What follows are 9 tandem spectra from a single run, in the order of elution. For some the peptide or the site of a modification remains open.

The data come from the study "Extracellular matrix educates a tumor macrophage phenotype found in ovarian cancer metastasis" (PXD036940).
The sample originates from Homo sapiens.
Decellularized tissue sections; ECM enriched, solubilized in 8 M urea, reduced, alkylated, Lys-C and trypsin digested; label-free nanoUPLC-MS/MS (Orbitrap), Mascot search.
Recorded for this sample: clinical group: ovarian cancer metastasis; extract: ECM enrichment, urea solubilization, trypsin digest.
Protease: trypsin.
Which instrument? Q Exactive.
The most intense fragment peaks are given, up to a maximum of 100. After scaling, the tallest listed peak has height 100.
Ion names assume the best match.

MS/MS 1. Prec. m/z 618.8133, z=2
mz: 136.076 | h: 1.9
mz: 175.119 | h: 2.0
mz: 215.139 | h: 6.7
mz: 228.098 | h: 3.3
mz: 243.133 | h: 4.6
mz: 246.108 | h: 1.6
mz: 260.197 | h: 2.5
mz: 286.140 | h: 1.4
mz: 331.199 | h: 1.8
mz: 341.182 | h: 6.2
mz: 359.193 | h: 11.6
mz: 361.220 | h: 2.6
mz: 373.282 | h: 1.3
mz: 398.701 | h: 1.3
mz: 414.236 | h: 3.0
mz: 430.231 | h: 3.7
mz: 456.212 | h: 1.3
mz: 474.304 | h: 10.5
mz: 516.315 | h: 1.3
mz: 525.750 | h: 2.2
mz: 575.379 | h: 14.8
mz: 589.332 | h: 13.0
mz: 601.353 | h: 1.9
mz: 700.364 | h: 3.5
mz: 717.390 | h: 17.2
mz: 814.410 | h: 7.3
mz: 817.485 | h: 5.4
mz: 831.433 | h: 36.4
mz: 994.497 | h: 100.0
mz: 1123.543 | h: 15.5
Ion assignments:
175.119,y1 +R
361.220,y3 +SV
474.304,y4 +L
589.332,y5 +D
717.390,y6 +Q
831.433,y7 +N
994.497,y8 +Y
1123.543,y9 +E
243.133,b2 +LE
700.364,y6-NH3
814.410,y7-NH3
215.139,a2
136.076,immonium Y
Matches:
1. LEYNQDLSVR [0.99]
Cleavage: one end was not made by the enzyme

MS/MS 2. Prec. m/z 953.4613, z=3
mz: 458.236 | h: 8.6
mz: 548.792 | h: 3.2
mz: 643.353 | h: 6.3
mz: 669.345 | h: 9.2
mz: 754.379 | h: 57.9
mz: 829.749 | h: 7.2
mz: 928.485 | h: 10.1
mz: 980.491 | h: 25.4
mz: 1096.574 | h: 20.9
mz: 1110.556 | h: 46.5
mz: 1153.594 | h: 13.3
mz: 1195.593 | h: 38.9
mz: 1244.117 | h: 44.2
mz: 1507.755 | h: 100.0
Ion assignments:
458.236,y4
643.353,y6 +GK
928.485,y9 +GEV
1096.574,y11 +PA
548.792,y11²⁺
1153.594,y12 +G
669.345,y14²⁺ +PS
1507.755,y16 +P[Oxidation]G
754.379,y16²⁺
1110.556,y23²⁺
1195.593,y25²⁺ +P[Oxidation]G
1244.117,y26²⁺ +P
Matches:
1. GEQGPP[Oxidation]GPP[Oxidation]GFQGLP[Oxidation]GPSGPAGEVGKPGER [0.35]
2. something else [0.65]

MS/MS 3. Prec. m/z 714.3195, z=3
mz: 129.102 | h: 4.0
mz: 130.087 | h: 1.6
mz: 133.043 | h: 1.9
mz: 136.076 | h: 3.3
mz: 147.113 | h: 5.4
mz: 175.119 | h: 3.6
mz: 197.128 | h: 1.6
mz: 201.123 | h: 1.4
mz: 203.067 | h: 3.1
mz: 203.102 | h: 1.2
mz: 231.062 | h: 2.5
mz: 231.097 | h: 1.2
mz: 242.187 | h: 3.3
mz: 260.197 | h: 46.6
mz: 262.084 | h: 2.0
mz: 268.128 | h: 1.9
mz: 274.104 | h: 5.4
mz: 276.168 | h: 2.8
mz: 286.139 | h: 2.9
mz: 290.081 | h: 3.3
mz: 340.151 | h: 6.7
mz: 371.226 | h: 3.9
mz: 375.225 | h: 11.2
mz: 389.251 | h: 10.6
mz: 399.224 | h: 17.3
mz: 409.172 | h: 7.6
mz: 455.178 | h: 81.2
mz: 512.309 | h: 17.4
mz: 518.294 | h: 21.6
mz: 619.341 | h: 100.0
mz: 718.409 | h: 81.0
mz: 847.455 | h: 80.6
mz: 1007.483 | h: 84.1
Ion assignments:
175.119,y1 +R
276.168,y2 +T
389.251,y3 +L
518.294,y4 +E
619.341,y5 +T
718.409,y6 +V
847.455,y7 +E
1007.483,y8 +C[Carbamidomethyl]
203.067,b2 +SD
274.104,b3 +A
201.123,int VT
203.102,int TE-CO
231.097,int TE
262.084,int TC[Carbamidomethyl]
286.139,int DAV
290.081,int C[Carbamidomethyl]E
133.043,immonium C(cam)
136.076,immonium Y
Matches:
1. SDAVSHTGN[Deamidated]YTC[Carbamidomethyl]EVTELTR [0.90]

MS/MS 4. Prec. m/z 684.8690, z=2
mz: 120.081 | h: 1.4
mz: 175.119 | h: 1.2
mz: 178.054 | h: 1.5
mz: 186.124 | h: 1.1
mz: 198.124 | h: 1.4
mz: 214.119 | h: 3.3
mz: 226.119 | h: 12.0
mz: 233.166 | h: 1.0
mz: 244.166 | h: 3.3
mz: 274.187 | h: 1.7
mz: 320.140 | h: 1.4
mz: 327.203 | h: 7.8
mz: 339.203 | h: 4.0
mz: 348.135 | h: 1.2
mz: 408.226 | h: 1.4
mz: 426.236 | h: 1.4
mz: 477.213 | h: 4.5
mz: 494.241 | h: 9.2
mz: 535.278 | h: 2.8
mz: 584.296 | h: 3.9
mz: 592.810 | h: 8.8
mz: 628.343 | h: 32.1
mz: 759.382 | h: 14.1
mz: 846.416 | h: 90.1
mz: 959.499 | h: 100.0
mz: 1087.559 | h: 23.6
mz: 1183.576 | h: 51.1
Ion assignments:
175.119,y1 +R
274.187,y2 +V
628.343,y5 +PQE
759.382,y6 +M
846.416,y7 +S
959.499,y8 +I
1087.559,y9 +Q
592.810,y10²⁺ +P
535.278,y9-H2O²⁺
584.296,y10-NH3²⁺
198.124,int PQ-CO
226.119,int PQ
339.203,int LPQ
426.236,int PQIS
Matches:
1. ALPQISMPQEVR [0.99]
Cleavage: one end was not made by the enzyme

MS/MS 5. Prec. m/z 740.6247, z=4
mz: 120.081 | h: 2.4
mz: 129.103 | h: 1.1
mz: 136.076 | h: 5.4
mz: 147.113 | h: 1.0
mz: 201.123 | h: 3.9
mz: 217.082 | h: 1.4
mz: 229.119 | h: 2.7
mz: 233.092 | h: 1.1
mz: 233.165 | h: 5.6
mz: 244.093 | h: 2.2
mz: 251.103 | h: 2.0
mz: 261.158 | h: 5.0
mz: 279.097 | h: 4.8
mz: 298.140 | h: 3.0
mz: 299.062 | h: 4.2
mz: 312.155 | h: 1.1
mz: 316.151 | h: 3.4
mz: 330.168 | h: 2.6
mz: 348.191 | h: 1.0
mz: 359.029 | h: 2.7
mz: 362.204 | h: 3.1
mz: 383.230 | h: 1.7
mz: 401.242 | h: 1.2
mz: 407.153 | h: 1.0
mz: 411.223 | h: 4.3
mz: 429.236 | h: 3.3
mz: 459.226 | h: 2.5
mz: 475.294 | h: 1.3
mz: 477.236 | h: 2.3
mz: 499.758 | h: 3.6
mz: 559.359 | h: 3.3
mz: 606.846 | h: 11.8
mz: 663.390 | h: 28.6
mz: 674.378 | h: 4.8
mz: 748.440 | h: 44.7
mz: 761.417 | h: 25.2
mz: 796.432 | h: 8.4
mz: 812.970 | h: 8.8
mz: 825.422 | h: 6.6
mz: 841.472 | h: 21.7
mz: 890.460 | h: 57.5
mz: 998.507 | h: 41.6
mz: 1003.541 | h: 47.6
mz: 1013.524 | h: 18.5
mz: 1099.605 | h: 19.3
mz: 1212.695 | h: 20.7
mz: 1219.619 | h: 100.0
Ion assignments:
147.113,y1 +K
261.158,y2 +N
362.204,y3 +T
475.294,y4 +L
796.432,y7 +PSH
1099.605,y9 +FR
1212.695,y10 +L
606.846,y10²⁺
663.390,y11²⁺ +I
748.440,y13²⁺ +GI
812.970,y14²⁺ +E
841.472,y15²⁺ +G
1013.524,y18²⁺ +DDN
229.119,b2 +VE
316.151,b3 +S
429.236,b4 +L
129.103,y1-H2O
298.140,b3-H2O
411.223,b4-H2O
201.123,a2
401.242,a4
217.082,int ES
244.093,int NE
251.103,int YD-CO
279.097,int YD
312.155,int ESL-H2O
330.168,int ESL
120.081,immonium F
136.076,immonium Y
Matches:
1. VESLVNEYDDNGEGIILFRPSHLTNK [0.99]
Cleavage: one end was not made by the enzyme

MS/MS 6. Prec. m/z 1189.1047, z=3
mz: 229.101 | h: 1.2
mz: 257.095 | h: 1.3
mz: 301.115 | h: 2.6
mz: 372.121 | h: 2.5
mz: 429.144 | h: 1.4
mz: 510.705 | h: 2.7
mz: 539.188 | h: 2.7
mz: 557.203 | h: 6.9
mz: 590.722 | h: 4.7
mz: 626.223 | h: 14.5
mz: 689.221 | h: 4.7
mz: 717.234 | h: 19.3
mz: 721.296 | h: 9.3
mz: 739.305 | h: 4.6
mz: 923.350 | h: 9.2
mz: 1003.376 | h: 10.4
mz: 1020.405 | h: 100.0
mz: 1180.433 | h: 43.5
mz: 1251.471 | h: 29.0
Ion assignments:
721.296,y6
923.350,y8 +SD
1020.405,y9 +P
510.705,y9²⁺
1180.433,y10 +C[Carbamidomethyl]
590.722,y10²⁺
1251.471,y11 +A
257.095,b2 +C[Pyro-carbamidomethyl]I
372.121,b3 +D
429.144,b4 +G
557.203,b5 +Q
717.234,b6 +C[Carbamidomethyl]
1003.376,y9-NH3
539.188,b5-H2O
229.101,a2
301.115,int DGQ
689.221,int PSDC[Carbamidomethyl]ND
Matches:
1. C[Pyro-carbamidomethyl]IDGQC[Carbamidomethyl]IC[Carbamidomethyl]DDGFTGEDC[Carbamidomethyl]SQLAC[Carbamidomethyl]PSDC[Carbamidomethyl]NDQGK [0.40]
2. something else [0.60]

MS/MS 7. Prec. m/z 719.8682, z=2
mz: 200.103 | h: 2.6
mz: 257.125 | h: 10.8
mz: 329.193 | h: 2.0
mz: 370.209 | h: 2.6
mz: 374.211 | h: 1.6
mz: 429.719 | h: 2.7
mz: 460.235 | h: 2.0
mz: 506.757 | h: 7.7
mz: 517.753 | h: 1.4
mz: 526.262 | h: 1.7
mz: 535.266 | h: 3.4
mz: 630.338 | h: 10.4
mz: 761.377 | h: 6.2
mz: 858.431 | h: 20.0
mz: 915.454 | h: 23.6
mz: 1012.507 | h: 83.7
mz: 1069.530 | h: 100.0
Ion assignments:
329.193,y3 +GPR
460.235,y4 +M
630.338,y6 +GL
761.377,y7 +M
858.431,y8 +P
429.719,y8²⁺
915.454,y9 +G
1012.507,y10 +P
506.757,y10²⁺
1069.530,y11 +G
535.266,y11²⁺
200.103,b2 +[Carbamyl]-GV
257.125,b3 +G
370.209,b4 +L
Matches:
1. [Carbamyl]-GVGLGPGPMGLMGPR [0.85]
2. something else [0.15]

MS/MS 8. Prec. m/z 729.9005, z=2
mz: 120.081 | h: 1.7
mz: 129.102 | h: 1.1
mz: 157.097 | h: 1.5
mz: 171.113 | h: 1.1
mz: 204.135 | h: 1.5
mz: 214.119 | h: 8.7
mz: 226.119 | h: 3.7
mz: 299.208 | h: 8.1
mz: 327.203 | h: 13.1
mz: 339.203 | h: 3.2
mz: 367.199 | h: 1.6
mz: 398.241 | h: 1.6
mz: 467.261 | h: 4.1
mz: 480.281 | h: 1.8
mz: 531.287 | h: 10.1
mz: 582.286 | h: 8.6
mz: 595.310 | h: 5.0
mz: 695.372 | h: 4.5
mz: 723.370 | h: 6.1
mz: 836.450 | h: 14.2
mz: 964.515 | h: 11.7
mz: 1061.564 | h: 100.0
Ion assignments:
204.135,y2 +GK
367.199,y3 +Y
480.281,y4 +L
595.310,y5 +D
723.370,y6 +Q
836.450,y7 +I
964.515,y8 +Q
1061.564,y9 +P
531.287,y9²⁺
157.097,b1 +[Carbamyl]-L
214.119,b2 +G
327.203,b3 +L
398.241,b4 +A
129.102,a1
299.208,a3
171.113,int GL
226.119,int PQ
339.203,int PQI
467.261,int PQIQ
582.286,int PQIQD
695.372,int PQIQDL
Matches:
1. [Carbamyl]-LGLAPQIQDLYGK [0.85]
2. something else [0.15]

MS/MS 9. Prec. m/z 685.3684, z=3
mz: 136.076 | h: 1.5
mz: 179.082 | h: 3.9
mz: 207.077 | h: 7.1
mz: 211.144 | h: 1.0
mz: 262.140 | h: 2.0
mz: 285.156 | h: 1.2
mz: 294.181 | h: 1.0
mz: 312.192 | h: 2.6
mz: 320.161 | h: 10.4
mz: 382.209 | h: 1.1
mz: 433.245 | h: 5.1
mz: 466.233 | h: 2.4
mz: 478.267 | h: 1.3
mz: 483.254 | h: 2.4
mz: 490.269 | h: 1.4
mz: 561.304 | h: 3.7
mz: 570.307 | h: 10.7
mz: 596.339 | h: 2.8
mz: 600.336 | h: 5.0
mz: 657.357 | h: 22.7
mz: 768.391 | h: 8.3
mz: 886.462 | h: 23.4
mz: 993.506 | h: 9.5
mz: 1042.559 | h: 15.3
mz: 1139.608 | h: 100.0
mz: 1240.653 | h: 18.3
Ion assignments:
262.140,y2 +DK
600.336,y5 +PQI
657.357,y6 +G
886.462,y8 +TQ
1042.559,y10 +GV
1139.608,y11 +P
570.307,y11²⁺
1240.653,y12 +T
207.077,b1 +[Carbamyl]-Y
320.161,b2 +I
433.245,b3 +L
490.269,b4 +G
768.391,y7-NH3
561.304,y11-H2O²⁺
179.082,a1
211.144,int PL
285.156,int LGN
294.181,int PLT-H2O
312.192,int PLT
382.209,int LGNP
483.254,int PGVTQ
136.076,immonium Y
Matches:
1. [Carbamyl]-YILGNPLTPGVTQGPQIDK [0.85]
2. something else [0.15]